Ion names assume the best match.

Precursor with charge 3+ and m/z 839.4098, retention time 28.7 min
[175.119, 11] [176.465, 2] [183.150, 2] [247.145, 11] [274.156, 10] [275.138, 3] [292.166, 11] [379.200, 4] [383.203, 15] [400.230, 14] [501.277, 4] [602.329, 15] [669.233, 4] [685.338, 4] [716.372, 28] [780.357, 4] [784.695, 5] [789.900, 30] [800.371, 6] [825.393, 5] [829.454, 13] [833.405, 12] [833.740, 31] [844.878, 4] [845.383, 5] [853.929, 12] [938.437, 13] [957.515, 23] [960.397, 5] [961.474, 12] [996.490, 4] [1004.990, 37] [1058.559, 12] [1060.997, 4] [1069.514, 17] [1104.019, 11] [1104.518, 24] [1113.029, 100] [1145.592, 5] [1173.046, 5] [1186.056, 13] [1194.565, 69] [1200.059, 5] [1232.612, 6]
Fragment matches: no ion series assigned
Top hit: unassigned

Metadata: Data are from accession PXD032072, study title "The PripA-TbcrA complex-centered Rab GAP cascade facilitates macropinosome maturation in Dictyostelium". The material is from Dictyostelium discoideum. Protease used: trypsin. Recorded with HCD fragmentation (instrument: Q Exactive).